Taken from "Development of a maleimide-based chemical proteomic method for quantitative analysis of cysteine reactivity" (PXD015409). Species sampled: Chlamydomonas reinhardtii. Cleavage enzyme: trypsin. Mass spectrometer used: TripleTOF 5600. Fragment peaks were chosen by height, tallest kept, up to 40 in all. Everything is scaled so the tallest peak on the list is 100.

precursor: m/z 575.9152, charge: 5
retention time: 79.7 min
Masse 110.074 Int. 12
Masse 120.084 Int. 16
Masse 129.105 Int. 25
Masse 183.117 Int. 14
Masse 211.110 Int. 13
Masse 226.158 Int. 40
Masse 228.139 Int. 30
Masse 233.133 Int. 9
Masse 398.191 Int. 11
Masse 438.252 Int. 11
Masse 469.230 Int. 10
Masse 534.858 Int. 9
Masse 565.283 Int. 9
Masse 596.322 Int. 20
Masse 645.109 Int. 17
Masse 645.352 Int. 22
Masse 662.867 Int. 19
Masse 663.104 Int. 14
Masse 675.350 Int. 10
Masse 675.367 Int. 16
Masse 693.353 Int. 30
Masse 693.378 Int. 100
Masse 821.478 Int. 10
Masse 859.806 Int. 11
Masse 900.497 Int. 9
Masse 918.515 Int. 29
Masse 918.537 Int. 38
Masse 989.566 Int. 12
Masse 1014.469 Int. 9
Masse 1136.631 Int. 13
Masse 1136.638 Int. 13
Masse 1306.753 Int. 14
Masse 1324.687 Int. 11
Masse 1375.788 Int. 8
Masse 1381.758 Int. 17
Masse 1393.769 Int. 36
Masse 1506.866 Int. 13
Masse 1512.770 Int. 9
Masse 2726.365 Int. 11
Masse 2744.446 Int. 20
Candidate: LNAPYHWMLDKLSGIFAPKPSAGPHK
Match probability: 90%
Calculated mass: 2874.5003 Da; Precursor error: +13.6 ppm; Backbone bonds with an ion: 13 of 25; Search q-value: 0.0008; Organism: Chlamydomonas reinhardtii; Measured neutral mass: 2874.540 Da; Order not shown by the fragments: P4-K11, G14-I15, S21-A22, G23-K26
Assignments:
Masse 110.074 Int. 12 = imm. H
Masse 120.084 Int. 16 = imm. F
Masse 129.105 Int. 25 = y(1)-H2O
Masse 183.117 Int. 14 = unassigned
Masse 211.110 Int. 13 = b(2)-NH3
Masse 226.158 Int. 40 = internal-PK
Masse 228.139 Int. 30 = b(2)
Masse 233.133 Int. 9 = unassigned
Masse 398.191 Int. 11 = unassigned
Masse 438.252 Int. 11 = y(4)
Masse 469.230 Int. 10 = unassigned
Masse 534.858 Int. 9 = unassigned
Masse 565.283 Int. 9 = unassigned
Masse 596.322 Int. 20 = y(6)
Masse 645.109 Int. 17 = unassigned
Masse 645.352 Int. 22 = y(13)-NH3(2+)
Masse 662.867 Int. 19 = unassigned
Masse 663.104 Int. 14 = unassigned
Masse 675.350 Int. 10 = unassigned
Masse 675.367 Int. 16 = y(7)-H2O
Masse 693.353 Int. 30 = unassigned
Masse 693.378 Int. 100 = y(7)
Masse 821.478 Int. 10 = y(8)
Masse 859.806 Int. 11 = y(23)(3+)
Masse 900.497 Int. 9 = unassigned
Masse 918.515 Int. 29 = y(9)
Masse 918.537 Int. 38 = unassigned
Masse 989.566 Int. 12 = y(10)
Masse 1014.469 Int. 9 = unassigned
Masse 1136.631 Int. 13 = y(11)
Masse 1136.638 Int. 13 = unassigned
Masse 1306.753 Int. 14 = y(13)
Masse 1324.687 Int. 11 = y(24)(2+)
Masse 1375.788 Int. 8 = y(14)-H2O
Masse 1381.758 Int. 17 = y(25)(2+)
Masse 1393.769 Int. 36 = y(14)
Masse 1506.866 Int. 13 = y(15)
Masse 1512.770 Int. 9 = unassigned
Masse 2726.365 Int. 11 = unassigned
Masse 2744.446 Int. 20 = y(25)-H2O